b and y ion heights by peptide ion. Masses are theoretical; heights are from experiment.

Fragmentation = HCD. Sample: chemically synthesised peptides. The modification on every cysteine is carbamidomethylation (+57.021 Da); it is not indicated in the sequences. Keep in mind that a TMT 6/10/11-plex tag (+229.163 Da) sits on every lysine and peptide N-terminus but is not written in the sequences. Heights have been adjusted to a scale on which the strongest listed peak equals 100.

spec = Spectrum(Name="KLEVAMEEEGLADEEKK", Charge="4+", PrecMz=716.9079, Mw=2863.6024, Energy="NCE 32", ions=[(288.1969, 3, "y(3)+++"), (294.2177, 9, "b(1)++"), (350.7597, 10, "b(2)++"), (367.2704, 18, "y(2)++"), (376.2757, 45, "y(1)"), (415.2810, 84, "b(3)++"), (431.7917, 19, "y(3)++"), (464.8152, 49, "b(4)++"), (496.3130, 100, "y(4)++"), (500.3338, 78, "b(5)++"), (553.8265, 26, "y(5)++"), (565.8540, 44, "b(6)++"), (587.4281, 5, "b(1)"), (589.3451, 49, "y(6)++"), (630.3753, 58, "b(7)++"), (645.8871, 22, "y(7)++"), (674.3978, 78, "y(8)++"), (694.8966, 67, "b(8)++"), (733.5336, 4, "y(2)"), (738.9191, 52, "y(9)++"), (759.4179, 53, "b(9)++"), (787.9286, 59, "b(10)++"), (803.4404, 53, "y(10)++"), (829.5547, 4, "b(3)"), (830.4519, 16, "b(16)+++"), (844.4707, 26, "b(11)++"), (867.9617, 44, "y(11)++"), (879.9893, 8, "b(12)++"), (933.4820, 40, "y(12)++"), (937.5027, 46, "b(13)++"), (969.0005, 44, "y(13)++"), (999.6603, 7, "b(5)"), (1002.0240, 5, "b(14)++"), (1018.5347, 23, "y(14)++"), (1066.5453, 6, "b(15)++"), (1177.6829, 6, "y(6)"), (1259.7434, 5, "b(7)")])

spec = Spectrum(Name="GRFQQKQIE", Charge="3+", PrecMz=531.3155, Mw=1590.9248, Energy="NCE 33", ions=[(148.0604, 6, "y(1)"), (222.1500, 6, "b(2)++"), (261.1445, 6, "y(2)"), (295.6842, 2, "b(3)++"), (359.7135, 4, "b(4)++"), (389.2031, 2, "y(3)"), (423.7428, 2, "b(5)++"), (590.3612, 5, "b(3)"), (666.4011, 6, "b(7)++"), (718.4198, 100, "b(4)"), (746.4610, 6, "y(4)"), (874.5195, 3, "y(5)")])

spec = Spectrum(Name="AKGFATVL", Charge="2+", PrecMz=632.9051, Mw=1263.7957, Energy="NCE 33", ions=[(231.1703, 5, "y(2)"), (301.2073, 4, "b(1)"), (431.7812, 13, "b(4)++"), (467.2997, 29, "b(5)++"), (517.8236, 100, "b(6)++"), (567.3578, 79, "b(7)++"), (862.5551, 1, "b(4)"), (933.5922, 2, "b(5)"), (964.6029, 1, "y(7)"), (1034.6399, 3, "b(6)")])

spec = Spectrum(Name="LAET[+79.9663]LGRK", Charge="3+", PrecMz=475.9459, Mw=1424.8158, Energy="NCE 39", ions=[(266.6920, 9, "y(2)++"), (295.2028, 28, "y(3)++"), (343.2543, 50, "b(1)"), (351.7448, 90, "y(4)++"), (376.2757, 100, "y(1)"), (414.2914, 86, "b(2)"), (543.3340, 95, "b(3)"), (589.3983, 5, "y(3)")])

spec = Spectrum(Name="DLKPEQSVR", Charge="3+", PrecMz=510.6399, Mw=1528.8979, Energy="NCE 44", ions=[(175.1190, 100, "y(1)"), (274.1874, 11, "y(2)"), (345.1971, 87, "b(1)"), (361.2194, 7, "y(3)"), (408.2732, 77, "b(3)++"), (456.7996, 3, "b(4)++"), (458.2812, 22, "b(2)"), (489.2780, 31, "y(4)"), (521.3209, 44, "b(5)++"), (536.8193, 7, "y(7)++"), (585.3502, 25, "b(6)++"), (593.3613, 28, "y(8)++"), (618.3206, 6, "y(5)"), (628.8661, 14, "b(7)++"), (678.4004, 9, "b(8)++"), (715.3734, 50, "y(6)"), (815.5391, 3, "b(3)")])